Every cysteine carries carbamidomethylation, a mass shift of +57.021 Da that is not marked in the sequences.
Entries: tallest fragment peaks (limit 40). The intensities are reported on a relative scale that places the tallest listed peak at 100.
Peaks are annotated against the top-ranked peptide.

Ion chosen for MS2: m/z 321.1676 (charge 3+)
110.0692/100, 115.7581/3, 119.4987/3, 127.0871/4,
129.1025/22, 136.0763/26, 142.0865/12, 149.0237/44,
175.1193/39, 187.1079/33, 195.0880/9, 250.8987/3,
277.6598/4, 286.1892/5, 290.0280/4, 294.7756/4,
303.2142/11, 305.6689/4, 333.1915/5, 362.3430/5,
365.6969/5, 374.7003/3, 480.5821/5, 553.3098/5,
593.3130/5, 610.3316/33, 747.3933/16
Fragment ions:
175.1193 → y1 +R
303.2142 → y2 +K
553.3098 → y4 +SY
610.3316 → y5 +G
305.6689 → y5(2+)
747.3933 → y6 +H
286.1892 → y2-17
187.1079 → a2
195.0880 → internal-HG
110.0692 → imm(H)
136.0763 → imm(Y)
What it could be:
1. DVHGSYKR (high)
Calculated monoisotopic mass: 960.4777 Da | Precursor mass error: +3.4 ppm | Matched intensity: 68% | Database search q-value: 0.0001 | Protein match: Alcohol dehydrogenase iron-type/glycerol dehydrogenase GldA domain-containing protein (HMPREF9195_01866, A0AA87NKV4) | Location: 73-80

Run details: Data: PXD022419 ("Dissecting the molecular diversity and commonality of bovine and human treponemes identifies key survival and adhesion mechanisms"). Sample conditions: material: cell pellet. Digestion of the proteins employed trypsin. The instrument was Q Exactive.